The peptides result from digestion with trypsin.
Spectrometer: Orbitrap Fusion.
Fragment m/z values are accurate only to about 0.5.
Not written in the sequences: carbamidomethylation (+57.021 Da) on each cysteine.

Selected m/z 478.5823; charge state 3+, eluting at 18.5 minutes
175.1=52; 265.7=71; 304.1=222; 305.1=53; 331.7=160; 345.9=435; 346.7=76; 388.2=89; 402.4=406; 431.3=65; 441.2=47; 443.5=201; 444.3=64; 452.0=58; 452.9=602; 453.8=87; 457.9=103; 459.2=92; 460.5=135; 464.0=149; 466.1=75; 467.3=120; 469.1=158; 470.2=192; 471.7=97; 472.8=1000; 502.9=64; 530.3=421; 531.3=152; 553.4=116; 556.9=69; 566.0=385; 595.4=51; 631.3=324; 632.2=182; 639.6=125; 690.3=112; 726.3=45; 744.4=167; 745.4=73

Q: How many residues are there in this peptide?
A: 12 residues.

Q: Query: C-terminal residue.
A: Arginine [R].

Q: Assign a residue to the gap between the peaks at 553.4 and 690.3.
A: Here the gap is 136.9, a match for histidine (H) with its residue mass of 137.1.

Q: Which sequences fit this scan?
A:
#1 RPPMAHLTPEER (99%)

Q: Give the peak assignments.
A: 472.8 [parent-18(3+)] | 452.9 [b8(2+)] | 345.9 [b6(2+)] | 530.3 [y4] | 402.4 [b7(2+)] | 566.0 [b10(2+)] | 631.3 [y5] | 304.1 [y2] | 744.4 [y6] | 531.3 [y4 iso1] | 639.6 [y11(2+)] | 553.4 [b5] | 690.3 [b6] | 745.4 [y6 iso1] | 265.7 [y4(2+)] | 556.9 [b10-18(2+)] | 175.1 [y1] | 441.2 [y7(2+)]

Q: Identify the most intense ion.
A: m/z 472.8 is due to parent-18(3+), that is, the whole peptide after loss of water.